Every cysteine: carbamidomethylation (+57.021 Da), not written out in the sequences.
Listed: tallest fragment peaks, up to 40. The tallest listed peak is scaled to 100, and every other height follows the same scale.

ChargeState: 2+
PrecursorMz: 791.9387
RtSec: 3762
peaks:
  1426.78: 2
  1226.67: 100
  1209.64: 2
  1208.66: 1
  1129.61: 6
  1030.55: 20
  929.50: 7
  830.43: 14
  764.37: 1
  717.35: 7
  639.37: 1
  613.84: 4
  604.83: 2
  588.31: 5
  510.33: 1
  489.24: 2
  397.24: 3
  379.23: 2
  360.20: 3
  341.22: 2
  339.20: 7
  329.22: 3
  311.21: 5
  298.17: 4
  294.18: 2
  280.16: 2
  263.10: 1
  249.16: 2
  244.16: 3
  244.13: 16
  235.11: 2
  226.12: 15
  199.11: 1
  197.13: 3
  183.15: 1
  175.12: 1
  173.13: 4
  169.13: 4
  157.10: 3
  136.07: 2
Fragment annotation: y_1 +R at 175.12, y_3 +AN at 360.20, y_4 +E at 489.24, y_5 +V at 588.31, y_6 +E at 717.35, y_7 +I at 830.43, y_8 +V at 929.50, y_9 +T at 1030.55, y_10 +V at 1129.61, y_11 +P at 1226.67, y_11 2+ at 613.84, y_13 +SI at 1426.78, b_2 +GV at 157.10, b_3 +S at 244.13, y_11-H2O at 1208.66, y_11-NH3 at 1209.64, y_11-H2O 2+ at 604.83, b_3-H2O at 226.12, b_4-H2O at 339.20, internal-PV-CO at 169.13, internal-PV at 197.13, internal-SIP-H2O at 280.16, internal-SIP at 298.17, internal-VSIP at 397.24, internal-PVTVI at 510.33, internal-PVTVIE at 639.37
ID: GVSIPVTVIEVEANR
Estimated confidence: secure
Calculated mass: 1581.8726 Da
Mass error: -6.2 ppm
Neutral mass: 1581.863 Da
Cleavage: one end was not made by the enzyme
Residues whose order the peaks leave open: G1-V2, A13-N14

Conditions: The enzyme used for digestion was trypsin. The mass spectrometer used was Orbitrap Fusion Lumos, with HCD as the fragmentation method.